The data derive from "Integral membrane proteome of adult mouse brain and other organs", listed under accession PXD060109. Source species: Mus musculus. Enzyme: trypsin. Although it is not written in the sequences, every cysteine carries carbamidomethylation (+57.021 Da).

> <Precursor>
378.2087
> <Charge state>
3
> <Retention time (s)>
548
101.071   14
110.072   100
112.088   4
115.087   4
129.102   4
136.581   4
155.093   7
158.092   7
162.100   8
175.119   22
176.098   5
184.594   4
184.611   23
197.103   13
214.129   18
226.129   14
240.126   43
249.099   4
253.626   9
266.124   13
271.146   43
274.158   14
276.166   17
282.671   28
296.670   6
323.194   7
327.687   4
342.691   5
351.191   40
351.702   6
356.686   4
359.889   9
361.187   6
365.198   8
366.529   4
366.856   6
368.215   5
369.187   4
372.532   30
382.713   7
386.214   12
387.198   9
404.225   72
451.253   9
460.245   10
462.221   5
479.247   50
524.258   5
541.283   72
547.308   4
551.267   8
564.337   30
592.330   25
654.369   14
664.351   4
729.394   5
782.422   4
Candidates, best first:
  GRHQIHQTR: 0.99
Modified residues: none
Calculated monoisotopic mass: 1131.6010 Da
Mass error: +2.9 ppm
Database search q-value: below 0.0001
Species: Mus musculus
Precursor neutral mass: 1131.604 Da
Order not shown by the fragments: G1-R2
Fragment matches:
- imm. Q, 101.071
- imm. H, 110.072
- imm. R-NH3, 112.088
- y1-NH3, 158.092
- y1, 175.119
- b3++, 176.098
- b2-NH3, 197.103
- b2, 214.129
- b4++, 240.126
- internal HQ, 266.124
- y4++, 271.146
- y2, 276.166
- b5++, 296.670
- a3, 323.194
- y5++, 327.687
- b3, 351.191
- b6-NH3++, 356.686
- b6++, 365.198
- precursor-NH3+++, 372.532
- y6-H2O++, 382.713
- y3-H2O, 386.214
- y3-NH3, 387.198
- y3, 404.225
- a4, 451.253
- y7++, 460.245
- b4-NH3, 462.221
- b4, 479.247
- y4-NH3, 524.258
- y4, 541.283
- a5, 564.337
- b5, 592.330
- y5, 654.369
- b6, 729.394
- y6, 782.422